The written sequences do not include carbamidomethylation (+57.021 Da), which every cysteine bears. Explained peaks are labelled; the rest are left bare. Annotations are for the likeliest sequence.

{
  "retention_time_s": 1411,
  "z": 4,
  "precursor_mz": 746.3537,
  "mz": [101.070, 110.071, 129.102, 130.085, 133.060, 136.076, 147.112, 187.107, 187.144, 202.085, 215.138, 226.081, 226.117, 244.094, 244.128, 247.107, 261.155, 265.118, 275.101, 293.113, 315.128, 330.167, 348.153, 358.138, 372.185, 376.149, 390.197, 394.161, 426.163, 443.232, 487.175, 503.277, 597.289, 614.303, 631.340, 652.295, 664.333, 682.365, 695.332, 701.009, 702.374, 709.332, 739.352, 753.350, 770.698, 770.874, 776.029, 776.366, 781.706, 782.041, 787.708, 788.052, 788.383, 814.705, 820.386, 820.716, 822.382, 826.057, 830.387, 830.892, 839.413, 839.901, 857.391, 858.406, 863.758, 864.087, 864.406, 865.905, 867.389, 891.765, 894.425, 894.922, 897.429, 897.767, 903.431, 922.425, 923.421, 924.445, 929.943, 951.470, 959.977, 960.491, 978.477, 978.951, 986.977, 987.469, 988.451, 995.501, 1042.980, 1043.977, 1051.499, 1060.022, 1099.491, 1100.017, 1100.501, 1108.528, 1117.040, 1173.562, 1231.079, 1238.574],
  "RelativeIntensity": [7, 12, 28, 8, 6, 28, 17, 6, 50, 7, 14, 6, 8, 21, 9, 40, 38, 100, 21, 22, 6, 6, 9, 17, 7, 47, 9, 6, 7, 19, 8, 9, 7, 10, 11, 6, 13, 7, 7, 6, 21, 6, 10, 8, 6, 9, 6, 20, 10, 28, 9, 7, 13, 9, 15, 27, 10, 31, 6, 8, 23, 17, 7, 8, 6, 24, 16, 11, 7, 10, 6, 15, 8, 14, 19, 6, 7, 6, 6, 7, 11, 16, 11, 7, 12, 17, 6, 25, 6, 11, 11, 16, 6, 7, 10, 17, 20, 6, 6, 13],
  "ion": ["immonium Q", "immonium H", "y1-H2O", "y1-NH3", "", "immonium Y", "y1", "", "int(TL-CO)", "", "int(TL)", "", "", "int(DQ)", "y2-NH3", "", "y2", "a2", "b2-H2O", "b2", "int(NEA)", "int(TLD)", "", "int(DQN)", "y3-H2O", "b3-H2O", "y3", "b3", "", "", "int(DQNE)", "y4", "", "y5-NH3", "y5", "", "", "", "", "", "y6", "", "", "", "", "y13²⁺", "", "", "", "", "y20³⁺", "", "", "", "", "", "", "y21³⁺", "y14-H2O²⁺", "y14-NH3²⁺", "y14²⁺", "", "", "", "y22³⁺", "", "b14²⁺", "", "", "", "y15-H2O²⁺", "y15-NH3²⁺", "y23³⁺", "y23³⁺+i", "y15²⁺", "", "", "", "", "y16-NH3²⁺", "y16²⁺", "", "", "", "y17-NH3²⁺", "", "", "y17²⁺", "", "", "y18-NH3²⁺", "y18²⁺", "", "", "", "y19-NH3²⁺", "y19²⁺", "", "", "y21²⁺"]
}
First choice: EYTLDQNEALQHREQNSSHAQLENK (prob. 99%)
Mods: none | Formula: C123H192N40O47 | Monoisotopic mass: 2981.3864 Da | Precursor mass error: -0.2 ppm | Share of listed intensity explained: 60% | Precursor neutral mass: 2981.386 Da

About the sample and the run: Sample conditions: run type: standard. Tandem mass spectra were obtained by HCD. Material: synthetic peptides.